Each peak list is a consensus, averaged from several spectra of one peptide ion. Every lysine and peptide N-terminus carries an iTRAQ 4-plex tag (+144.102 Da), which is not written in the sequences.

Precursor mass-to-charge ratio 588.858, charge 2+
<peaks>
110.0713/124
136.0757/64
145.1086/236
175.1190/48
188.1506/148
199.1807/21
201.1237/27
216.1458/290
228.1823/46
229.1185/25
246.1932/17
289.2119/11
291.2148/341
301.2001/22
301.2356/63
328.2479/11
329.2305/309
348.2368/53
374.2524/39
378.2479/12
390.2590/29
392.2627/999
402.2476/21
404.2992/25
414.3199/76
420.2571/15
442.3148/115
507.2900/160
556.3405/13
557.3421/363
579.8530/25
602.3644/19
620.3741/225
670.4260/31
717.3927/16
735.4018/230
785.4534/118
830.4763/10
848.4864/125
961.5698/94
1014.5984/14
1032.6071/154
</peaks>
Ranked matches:
1. ALIDIDTK	confident
Formula: C47[13C]6H93N11[15N]2O16 | Calculated monoisotopic mass: 1175.7005 Da | Bonds covered: 7 of 7 | Residues whose order the peaks leave open: none
Peak identities: 291.2148 -> y1 +K; 392.2627 -> y2 +T; 507.2900 -> y3 +D; 620.3741 -> y4 +I; 735.4018 -> y5 +D; 848.4864 -> y6 +I; 961.5698 -> y7 +L; 216.1458 -> b1 +A; 329.2305 -> b2 +L; 442.3148 -> b3 +I; 557.3421 -> b4 +D; 670.4260 -> b5 +I; 785.4534 -> b6 +D; 374.2524 -> y2-H2O; 602.3644 -> y4-H2O; 717.3927 -> y5-H2O; 830.4763 -> y6-H2O; 188.1506 -> a1; 301.2356 -> a2; 414.3199 -> a3; 579.8530 -> parent-H2O++; 201.1237 -> int. ID-CO; 229.1185 -> int. ID; 145.1086 -> tag ion

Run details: Biological source: Plasmodium falciparum. Fragmentation: HCD.